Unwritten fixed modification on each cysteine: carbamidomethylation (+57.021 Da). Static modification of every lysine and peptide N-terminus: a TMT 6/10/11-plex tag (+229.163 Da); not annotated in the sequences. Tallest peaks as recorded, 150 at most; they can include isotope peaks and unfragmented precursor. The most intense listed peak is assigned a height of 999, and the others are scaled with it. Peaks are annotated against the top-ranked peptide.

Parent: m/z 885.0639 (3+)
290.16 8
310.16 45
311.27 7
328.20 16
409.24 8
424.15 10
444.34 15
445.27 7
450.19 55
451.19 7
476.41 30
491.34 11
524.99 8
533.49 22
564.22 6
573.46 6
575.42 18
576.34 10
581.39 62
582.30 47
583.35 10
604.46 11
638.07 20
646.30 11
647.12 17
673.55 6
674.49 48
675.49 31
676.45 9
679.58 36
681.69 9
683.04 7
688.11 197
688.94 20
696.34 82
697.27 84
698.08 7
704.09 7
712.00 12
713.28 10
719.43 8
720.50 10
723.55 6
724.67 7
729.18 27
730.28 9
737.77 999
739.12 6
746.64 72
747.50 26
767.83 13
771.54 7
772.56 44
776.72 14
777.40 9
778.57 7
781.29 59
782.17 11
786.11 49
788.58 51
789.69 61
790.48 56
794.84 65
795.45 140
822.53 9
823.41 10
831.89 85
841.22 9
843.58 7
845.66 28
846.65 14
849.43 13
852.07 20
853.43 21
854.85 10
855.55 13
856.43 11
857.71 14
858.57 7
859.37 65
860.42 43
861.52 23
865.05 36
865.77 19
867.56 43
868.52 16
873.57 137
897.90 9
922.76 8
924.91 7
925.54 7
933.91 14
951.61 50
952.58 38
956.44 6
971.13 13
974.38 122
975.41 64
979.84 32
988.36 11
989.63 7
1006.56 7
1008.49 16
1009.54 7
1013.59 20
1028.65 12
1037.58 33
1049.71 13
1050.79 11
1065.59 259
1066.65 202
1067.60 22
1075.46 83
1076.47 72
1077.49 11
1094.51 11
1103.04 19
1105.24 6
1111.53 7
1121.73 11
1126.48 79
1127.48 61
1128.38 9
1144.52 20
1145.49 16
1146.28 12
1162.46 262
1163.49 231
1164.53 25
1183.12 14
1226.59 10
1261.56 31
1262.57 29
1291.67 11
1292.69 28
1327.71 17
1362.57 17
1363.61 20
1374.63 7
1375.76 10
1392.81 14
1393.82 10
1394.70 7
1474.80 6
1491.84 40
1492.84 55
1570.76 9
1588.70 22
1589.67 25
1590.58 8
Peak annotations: y(3) 450.19 | y(4) 581.39 | y(5) 696.34 | y(6) 859.37 | y(7) 974.38 | y(8) 1075.46 | y(9) 1162.46 | y(10) 1261.56 | y(13) 1588.70 | y(13)^2 794.84 | b(4) 674.49 | b(5) 788.58 | b(6) 951.61 | b(7) 1065.59 | b(10)^2 697.27 | b(11) 1491.84 | b(10)-H2O^2 688.11 | b(13)-H2O^2 or b(13)-NH3^2 831.89 | y(3) 13C 451.19 | y(6) 13C 860.42 | b(6) 13C 952.58 | y(7) 13C 975.41 | b(7) 13C 1066.65 | y(8) 13C 1076.47 | y(9) 13C 1163.49 | y(10) 13C 1262.57 | y(13) 13C 1589.67
Suggested sequence: TIMVNYNPETVSTDYDMCDR - very strong
Formula: C108[13C]4H174N27[15N]O40S3
Theoretical neutral mass: 2652.1709 Da
Mass error: -0.4 ppm
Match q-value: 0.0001
Organism: Homo sapiens
Precursor neutral mass: 2652.170 Da
Residues whose order the peaks leave open: T1-V4, P8-T10, C18-R20

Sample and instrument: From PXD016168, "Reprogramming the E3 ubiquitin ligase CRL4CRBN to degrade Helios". Material from Homo sapiens was analysed. The sample: run type: fraction series; strain: Jurkat; material: cells; health: T-cell acute lymphoblastic leukemia cell line; time: 4 hours; tmt channels: vehicle (DMSO) x3, ALV1 1 µM, ALV2 1 µM; fraction: 21. Protein cleavage by trypsin. Setup: Orbitrap Fusion Lumos, CID. Fragment m/z values are accurate only to about 0.5.